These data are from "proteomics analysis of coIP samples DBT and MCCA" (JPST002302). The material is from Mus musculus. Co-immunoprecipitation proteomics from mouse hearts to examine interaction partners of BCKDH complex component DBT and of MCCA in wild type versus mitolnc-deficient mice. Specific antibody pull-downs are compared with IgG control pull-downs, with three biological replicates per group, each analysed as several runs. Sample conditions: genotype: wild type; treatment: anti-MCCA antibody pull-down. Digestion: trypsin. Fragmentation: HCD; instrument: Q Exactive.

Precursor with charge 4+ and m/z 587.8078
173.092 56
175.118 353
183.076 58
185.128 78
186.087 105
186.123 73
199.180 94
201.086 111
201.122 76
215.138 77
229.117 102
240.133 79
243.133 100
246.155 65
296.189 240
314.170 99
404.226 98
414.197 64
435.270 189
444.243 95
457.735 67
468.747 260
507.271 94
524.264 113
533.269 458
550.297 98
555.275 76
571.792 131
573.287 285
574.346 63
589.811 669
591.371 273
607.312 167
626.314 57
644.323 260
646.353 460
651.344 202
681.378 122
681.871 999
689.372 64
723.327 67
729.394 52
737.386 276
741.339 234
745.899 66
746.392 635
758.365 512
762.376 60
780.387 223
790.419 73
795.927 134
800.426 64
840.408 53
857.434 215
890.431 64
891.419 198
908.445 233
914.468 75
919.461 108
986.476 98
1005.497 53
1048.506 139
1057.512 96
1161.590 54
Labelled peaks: 175.118 = y1 +R; 591.371 = y4 +FLR; 296.189 = y4(2+); 404.226 = y6(2+) +TD; 468.747 = y7(2+) +E; 533.269 = y8(2+) +Q[Deamidated]; 589.811 = y9(2+) +I; 646.353 = y10(2+) +L; 681.871 = y11(2+) +A; 746.392 = y12(2+) +E; 795.927 = y13(2+) +V; 444.243 = b4; 573.287 = b5 +E; 644.323 = b6 +A; 758.365 = b7 +N; 857.434 = b8 +V; 986.476 = b9 +E; 1057.512 = b10 +A; 574.346 = y4-NH3; 689.372 = y5-NH3; 790.419 = y6-NH3; 919.461 = y7-NH3; 1048.506 = y8-NH3; 524.264 = y8-H2O(2+); 1161.590 = y9-NH3; 737.386 = y12-H2O(2+); 555.275 = b5-H2O; 626.314 = b6-H2O; 741.339 = b7-NH3; 840.408 = b8-NH3; 762.376 = b14-H2O(2+); 173.092 = internal-EA-CO; 183.076 = internal-EA-H2O; 185.128 = internal-AL; 186.087 = internal-AN; 201.086 = internal-EA; 201.122 = internal-DL-CO; 215.138 = internal-LE-CO; 229.117 = internal-DL; 243.133 = internal-LE; 314.170 = internal-LEA; 414.197 = internal-EANV
Suggested sequence: KSDLEANVEALIQ[Deamidated]ETDFLRR (99%)
Chemical formula: C101H166N28O36
Intensity explained: 77%
Precursor neutral mass: 2347.202 Da